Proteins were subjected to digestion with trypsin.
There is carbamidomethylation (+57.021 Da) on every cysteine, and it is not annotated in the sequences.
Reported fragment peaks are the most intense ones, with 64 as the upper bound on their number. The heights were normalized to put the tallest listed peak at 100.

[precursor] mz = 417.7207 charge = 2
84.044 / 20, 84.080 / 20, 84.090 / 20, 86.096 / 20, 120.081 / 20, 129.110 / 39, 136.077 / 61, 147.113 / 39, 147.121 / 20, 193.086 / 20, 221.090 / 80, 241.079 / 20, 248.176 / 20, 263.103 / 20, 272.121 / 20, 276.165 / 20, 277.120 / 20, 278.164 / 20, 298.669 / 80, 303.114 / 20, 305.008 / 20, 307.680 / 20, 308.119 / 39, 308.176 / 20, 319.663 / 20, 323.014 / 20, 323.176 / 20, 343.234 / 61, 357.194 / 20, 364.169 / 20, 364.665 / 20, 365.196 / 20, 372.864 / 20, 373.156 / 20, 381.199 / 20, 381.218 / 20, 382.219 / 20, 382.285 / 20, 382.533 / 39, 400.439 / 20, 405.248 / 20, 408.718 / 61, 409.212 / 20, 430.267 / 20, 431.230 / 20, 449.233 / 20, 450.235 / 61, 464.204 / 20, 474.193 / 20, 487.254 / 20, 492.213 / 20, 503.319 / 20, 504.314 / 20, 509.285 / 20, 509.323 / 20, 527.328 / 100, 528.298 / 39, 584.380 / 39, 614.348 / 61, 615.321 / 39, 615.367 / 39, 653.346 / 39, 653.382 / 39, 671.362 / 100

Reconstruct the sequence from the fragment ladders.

At charge 2+, a precursor m/z of 417.7207 gives a neutral mass of 833.427 Da.

y series read C-terminus first; origin at water plus a proton (19.018):
y1 147.113: +128.095 = K
y3 343.234: +196.121 = maybe P + V; order not shown
y4 430.267: +87.033 = S
y5 527.328: +97.061 = P
y6 614.348: +87.020 = S
y7 671.362: +57.014 = G
Last y ion to MH+: 163.07 = Y

b ladder, read from the N-terminal end, beginning with a proton (1.007):
b2 221.090: +220.083 = maybe G + Y; order not shown
b3 308.119: +87.029 = S
b5 492.213: +184.094 = maybe P + S; order not shown
Going from the last b ion to the whole peptide (MH+ minus water): 324.21 = a gap (residues unknown)

Together the steps give YGSPS[196.121]K, with each open stretch written as its mass.

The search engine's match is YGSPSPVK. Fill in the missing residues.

196.121 Da is PV, whose residues add up to 196.121.
Whole peptide: calculated 833.428 Da, measured 833.427.

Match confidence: 0.99
Peak labels: 84.080 is immonium K-NH3, 136.077 is immonium Y, 147.113 is y1+, 221.090 is b2+, 272.121 is internal-SPS, 298.669 is y6-H2O++, 307.680 is y6++, 308.119 is b3+, 343.234 is y3+, 381.218 is internal-PSPV, 408.718 is prec-H2O++, 409.212 is prec-NH3++, 430.267 is y4+, 474.193 is b5-H2O+, 492.213 is b5+, 509.323 is y5-H2O+, 527.328 is y5+, 614.348 is y6+, 653.346 is y7-H2O+, 671.362 is y7+